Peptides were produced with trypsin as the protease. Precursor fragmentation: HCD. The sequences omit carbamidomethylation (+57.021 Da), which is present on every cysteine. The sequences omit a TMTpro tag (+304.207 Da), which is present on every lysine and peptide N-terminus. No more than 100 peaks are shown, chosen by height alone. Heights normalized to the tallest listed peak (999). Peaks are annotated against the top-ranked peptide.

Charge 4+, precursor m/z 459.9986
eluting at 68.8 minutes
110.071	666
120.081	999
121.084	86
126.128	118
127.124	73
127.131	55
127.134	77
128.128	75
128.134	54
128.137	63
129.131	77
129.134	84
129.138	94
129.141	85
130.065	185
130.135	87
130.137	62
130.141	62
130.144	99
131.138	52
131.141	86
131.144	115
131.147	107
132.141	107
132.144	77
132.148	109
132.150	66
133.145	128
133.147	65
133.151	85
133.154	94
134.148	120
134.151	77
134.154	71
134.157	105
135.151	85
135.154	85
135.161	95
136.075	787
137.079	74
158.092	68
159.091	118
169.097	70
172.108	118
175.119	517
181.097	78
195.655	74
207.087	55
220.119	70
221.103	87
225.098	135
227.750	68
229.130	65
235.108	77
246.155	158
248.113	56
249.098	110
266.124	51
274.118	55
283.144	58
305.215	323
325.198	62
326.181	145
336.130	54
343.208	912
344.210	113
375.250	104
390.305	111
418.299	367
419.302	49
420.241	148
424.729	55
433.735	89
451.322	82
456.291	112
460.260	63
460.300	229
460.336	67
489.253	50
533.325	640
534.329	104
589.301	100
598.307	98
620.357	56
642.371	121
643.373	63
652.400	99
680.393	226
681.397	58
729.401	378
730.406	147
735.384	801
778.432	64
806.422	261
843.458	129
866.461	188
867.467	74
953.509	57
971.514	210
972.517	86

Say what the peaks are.
* 175.119 = y1 +R
* 246.155 = y2 +A
* 343.208 = y3 +P
* 172.108 = y3²⁺
* 456.291 = y4 +L
* 642.371 = y5 +W
* 729.401 = y6 +S
* 866.461 = y7 +H
* 433.735 = y7²⁺
* 418.299 = b1 +L
* 533.325 = b2 +D
* 680.393 = b3 +F
* 843.458 = b4 +Y
* 971.514 = b5 +Q
* 598.307 = b7²⁺ +HS
* 158.092 = y1-NH3
* 229.130 = y2-NH3
* 325.198 = y3-H2O
* 326.181 = y3-NH3
* 424.729 = y7-H2O²⁺
* 489.253 = y8-NH3²⁺
* 953.509 = b5-H2O
* 589.301 = b7-H2O²⁺
* 390.305 = a1
* 652.400 = a3
* 169.097 = int. PA
* 207.087 = int. HS-H2O
* 225.098 = int. HS
* 266.124 = int. QH
* 274.118 = int. SW
* 110.071 = imm. H
* 120.081 = imm. F
* 136.075 = imm. Y
* 159.091 = imm. W
* 305.215 = intact tag
* 126.128 = tag reporter
* 127.124 = tag reporter
* 127.131 = tag reporter
* 127.134 = tag reporter
* 128.128 = tag reporter
* 128.134 = tag reporter
* 128.137 = tag reporter
* 129.131 = tag reporter
* 129.134 = tag reporter
* 129.138 = tag reporter
* 129.141 = tag reporter
* 130.135 = tag reporter
* 130.137 = tag reporter
* 130.141 = tag reporter
* 130.144 = tag reporter
* 131.138 = tag reporter
* 131.141 = tag reporter
* 131.144 = tag reporter
* 131.147 = tag reporter
* 132.141 = tag reporter
* 132.144 = tag reporter
* 132.148 = tag reporter
* 132.150 = tag reporter
* 133.145 = tag reporter
* 133.147 = tag reporter
* 133.151 = tag reporter
* 133.154 = tag reporter
* 134.148 = tag reporter
* 134.151 = tag reporter
* 134.154 = tag reporter
* 134.157 = tag reporter
* 135.151 = tag reporter
* 135.154 = tag reporter
* 135.161 = tag reporter
* 121.084 = imm. F isotope
* 137.079 = imm. Y isotope
* 344.210 = y3 isotope
* 419.302 = b1 isotope
* 534.329 = b2 isotope
* 643.373 = y5 isotope
* 681.397 = b3 isotope
* 730.406 = y6 isotope
* 867.467 = y7 isotope
* 972.517 = b5 isotope

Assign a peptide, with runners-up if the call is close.
LDFYQHSWLPAR
Match probability: 99%

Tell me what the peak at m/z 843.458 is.
You are looking at b4 at m/z 843.458, which corresponds to the first 4 residues (LDFY), charge 1+.

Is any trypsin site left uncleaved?
None.

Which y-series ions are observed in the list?
y1, y2, y3, y4, y5, y6 and y7.